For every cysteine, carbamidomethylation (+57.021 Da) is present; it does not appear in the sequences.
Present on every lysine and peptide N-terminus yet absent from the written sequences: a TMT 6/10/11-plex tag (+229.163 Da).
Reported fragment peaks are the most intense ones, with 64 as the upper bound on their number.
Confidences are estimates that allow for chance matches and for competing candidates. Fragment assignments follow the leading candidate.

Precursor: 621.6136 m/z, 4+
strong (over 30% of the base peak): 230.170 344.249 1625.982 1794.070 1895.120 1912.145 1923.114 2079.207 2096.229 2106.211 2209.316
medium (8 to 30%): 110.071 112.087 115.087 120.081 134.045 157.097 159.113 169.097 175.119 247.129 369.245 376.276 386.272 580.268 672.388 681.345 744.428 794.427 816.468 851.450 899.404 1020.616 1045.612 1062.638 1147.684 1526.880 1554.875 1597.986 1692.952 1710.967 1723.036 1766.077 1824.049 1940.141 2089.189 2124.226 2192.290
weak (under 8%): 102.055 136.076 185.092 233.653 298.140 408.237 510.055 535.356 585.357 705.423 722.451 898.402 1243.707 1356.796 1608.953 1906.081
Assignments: 134.045 [y1]; 247.129 [y2]; 386.272 [b1]; 722.451 [b5]; 1062.638 [b8]; 1940.141 [b16]; 2124.226 [b18]; 233.653 [b2-NH3++]; 705.423 [b5-NH3]; 1045.612 [b8-NH3]; 1243.707 [b10-NH3]; 1356.796 [b11-NH3]; 1625.982 [b13-NH3]; 1723.036 [b14-NH3]; 1794.070 [b15-NH3]; 1923.114 [b16-NH3]; 2106.211 [b18-H2O]; 1912.145 [a16]; 2096.229 [a18]; 298.140 [internal PAE]; 102.055 [immonium E]; 112.087 [immonium R-NH3]; 230.170 [intact tag]
Suggested sequence: RPPAAPSRPTIIRPAEPSLLD 0.90
Monoisotopic mass: 2482.4223 Da
Error: +1.2 ppm
Explained intensity: 45%
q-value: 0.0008
Precursor neutral mass: 2482.425 Da
Order not shown by the fragments: P2-A5, P6-R8, P9-E16, P17-S18

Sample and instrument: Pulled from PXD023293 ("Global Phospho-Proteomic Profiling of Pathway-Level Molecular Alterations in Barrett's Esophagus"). The sample was prepared from Homo sapiens. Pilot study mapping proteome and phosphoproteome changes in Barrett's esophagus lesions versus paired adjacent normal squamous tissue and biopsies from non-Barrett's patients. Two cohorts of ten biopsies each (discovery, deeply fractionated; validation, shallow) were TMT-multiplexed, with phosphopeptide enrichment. The sample: material: esophageal biopsy; multiplexed: Barrett's esophagus, paired adjacent normal and non-Barrett's control biopsies. Proteolysis was carried out with trypsin. Spectra were acquired on Q Exactive HF-X. These are deconvoluted peaks, so an ion of higher charge, the precursor included, can appear at its 1+ m/z.